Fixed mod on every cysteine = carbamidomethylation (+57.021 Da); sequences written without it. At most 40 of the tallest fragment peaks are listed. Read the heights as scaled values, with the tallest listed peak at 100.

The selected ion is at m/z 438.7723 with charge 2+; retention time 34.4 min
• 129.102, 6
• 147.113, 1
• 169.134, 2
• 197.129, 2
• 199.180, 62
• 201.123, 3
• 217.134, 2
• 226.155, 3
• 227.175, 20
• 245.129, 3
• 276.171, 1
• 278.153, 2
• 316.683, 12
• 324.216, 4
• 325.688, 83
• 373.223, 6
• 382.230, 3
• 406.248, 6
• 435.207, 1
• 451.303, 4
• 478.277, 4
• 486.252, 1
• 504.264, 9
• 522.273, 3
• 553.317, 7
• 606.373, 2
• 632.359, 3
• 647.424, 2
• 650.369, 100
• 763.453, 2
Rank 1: LLPFKMK (0.99)
Modified residues: none; Explained intensity: 88%; Bonds covered: 6 of 6; Observed mass: 875.530 Da
Fragment ions:
m/z 650.369: y5+
m/z 325.688: y5++
m/z 199.180: a2+
m/z 227.175: b2+
m/z 504.264: int PFKM
m/z 553.317: y4+
m/z 373.223: int PFK
m/z 129.102: y1-H2O+
m/z 406.248: y3+
m/z 245.129: int PF
m/z 382.230: y6++
m/z 278.153: y2+
m/z 217.134: int PF-CO
m/z 763.453: y6+
m/z 147.113: y1+
m/z 276.171: int FK

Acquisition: Sample conditions: run type: standard. Tandem mass spectra were obtained by HCD. Source: synthetic peptides.